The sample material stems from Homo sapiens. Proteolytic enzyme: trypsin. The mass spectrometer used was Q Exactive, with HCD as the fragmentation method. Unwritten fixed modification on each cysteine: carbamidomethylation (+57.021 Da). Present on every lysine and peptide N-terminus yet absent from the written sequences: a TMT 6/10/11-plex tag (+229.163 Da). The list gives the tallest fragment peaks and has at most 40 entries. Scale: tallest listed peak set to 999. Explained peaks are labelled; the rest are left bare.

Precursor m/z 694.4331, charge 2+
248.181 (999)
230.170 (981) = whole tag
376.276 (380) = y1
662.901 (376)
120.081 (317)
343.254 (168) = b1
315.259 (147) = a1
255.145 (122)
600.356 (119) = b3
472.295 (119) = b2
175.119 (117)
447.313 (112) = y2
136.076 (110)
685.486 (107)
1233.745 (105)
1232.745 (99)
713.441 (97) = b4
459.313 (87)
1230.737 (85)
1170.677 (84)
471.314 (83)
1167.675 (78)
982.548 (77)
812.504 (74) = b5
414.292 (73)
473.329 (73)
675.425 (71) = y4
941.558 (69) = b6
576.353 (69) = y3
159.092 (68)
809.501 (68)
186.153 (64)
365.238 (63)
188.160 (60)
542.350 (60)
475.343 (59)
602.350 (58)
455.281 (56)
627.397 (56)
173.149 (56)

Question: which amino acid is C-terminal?
Lysine, K.

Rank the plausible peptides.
{"LEQLVEAK": "confident, 99%"}

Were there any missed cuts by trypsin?
No missed sites.

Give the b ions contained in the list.
b1, b2, b3, b4, b5 and b6.

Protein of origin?
Ras association domain-containing protein 4 (RASSF4, Q9H2L5), residues 314 to 321.

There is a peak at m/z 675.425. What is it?
The ion y4 accounts for m/z 675.425: the last 4 residues (VEAK), charge 1+.